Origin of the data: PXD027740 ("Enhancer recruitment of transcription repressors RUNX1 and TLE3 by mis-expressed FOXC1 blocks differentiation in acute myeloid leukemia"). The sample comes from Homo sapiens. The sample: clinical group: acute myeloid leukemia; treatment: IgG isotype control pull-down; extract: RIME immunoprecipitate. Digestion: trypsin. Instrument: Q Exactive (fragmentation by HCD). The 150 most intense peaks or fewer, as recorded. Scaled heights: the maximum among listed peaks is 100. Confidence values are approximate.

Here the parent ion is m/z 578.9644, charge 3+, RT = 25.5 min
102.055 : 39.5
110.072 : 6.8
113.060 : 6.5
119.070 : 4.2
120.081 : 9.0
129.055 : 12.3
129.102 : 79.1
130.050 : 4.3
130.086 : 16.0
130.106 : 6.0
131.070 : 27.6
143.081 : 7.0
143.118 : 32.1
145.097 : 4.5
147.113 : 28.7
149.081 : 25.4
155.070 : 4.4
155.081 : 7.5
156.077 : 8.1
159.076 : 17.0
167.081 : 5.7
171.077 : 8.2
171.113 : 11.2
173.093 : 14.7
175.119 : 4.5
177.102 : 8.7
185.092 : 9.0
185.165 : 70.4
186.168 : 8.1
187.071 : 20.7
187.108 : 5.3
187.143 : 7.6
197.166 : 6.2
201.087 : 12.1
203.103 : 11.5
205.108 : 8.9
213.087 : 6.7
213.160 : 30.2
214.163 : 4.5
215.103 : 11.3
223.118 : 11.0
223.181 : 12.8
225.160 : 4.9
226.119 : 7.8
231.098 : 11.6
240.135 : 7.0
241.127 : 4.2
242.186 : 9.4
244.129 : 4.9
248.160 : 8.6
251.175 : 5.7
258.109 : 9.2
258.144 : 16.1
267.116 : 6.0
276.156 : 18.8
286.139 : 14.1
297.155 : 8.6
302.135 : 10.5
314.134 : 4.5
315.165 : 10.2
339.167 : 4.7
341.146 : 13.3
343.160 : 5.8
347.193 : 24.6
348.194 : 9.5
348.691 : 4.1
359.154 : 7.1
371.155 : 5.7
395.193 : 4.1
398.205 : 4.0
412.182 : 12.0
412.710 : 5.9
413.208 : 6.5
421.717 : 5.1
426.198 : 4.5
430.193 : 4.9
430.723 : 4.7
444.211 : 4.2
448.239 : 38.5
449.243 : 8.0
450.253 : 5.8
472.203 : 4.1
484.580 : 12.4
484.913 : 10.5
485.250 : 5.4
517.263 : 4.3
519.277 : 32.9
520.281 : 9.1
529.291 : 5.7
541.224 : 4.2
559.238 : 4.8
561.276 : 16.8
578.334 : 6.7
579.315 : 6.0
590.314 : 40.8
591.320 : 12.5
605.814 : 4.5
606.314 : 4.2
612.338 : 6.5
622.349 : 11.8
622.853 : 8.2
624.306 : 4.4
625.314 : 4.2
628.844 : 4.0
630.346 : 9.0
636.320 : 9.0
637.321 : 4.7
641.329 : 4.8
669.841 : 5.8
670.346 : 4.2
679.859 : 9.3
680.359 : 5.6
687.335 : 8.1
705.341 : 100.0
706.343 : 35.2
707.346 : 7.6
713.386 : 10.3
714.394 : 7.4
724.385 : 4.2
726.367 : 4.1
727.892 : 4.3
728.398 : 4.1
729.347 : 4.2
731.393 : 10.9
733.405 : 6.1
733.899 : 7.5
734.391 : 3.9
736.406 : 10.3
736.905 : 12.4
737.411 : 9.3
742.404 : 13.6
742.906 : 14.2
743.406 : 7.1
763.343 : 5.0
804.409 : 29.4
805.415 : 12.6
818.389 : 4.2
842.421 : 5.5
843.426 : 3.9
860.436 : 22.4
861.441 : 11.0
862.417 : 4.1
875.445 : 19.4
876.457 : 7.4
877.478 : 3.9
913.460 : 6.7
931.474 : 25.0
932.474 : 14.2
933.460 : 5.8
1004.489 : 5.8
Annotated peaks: 102.055 Imm-E; 129.102 y1-H2O; 130.086 y1-NH3; 130.106 y1-H2O iso1; 147.113 y1; 225.160 b2-NH3; 226.119 AAT-H2O internal; 242.186 b2; 244.129 AAT internal; 258.109 DAA internal; 258.144 y2-H2O; 276.156 y2; 286.139 AVD internal; 297.155 KGE-H2O internal; 302.135 TEA internal; 315.165 KGE internal; 347.193 y3; 348.194 y3 iso1; 359.154 DAAT internal; 421.717 b8-H2O 2+; 430.723 b8 2+; 448.239 y4; 449.243 y4 iso1; 519.277 y5; 520.281 y5 iso1; 590.314 y6; 591.320 y6 iso1; 612.338 b6-H2O; 630.346 b6; 687.335 y7-H2O; 705.341 y7; 706.343 y7 iso1; 707.346 y7 iso2; 713.386 b7-H2O; 714.394 b7-H2O iso1; 731.393 b7; 804.409 y8; 805.415 y8 iso1; 842.421 b8-H2O; 843.426 b8-H2O iso1; 860.436 b8; 861.441 b8 iso1; 875.445 y9; 876.457 y9 iso1; 913.460 b9-H2O; 931.474 b9; 932.474 b9 iso1; 1004.489 y10
Rank 1: LKGETTTEAVDAATAEK (0.99)
Mods: none | Precursor mass error: +1.8 ppm | Share of listed intensity explained: 48% | Backbone bonds with an ion: 12 of 16 | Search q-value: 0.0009 | Species: Streptococcus sp. | Stretches of unproven order: L1-K2, G3-T6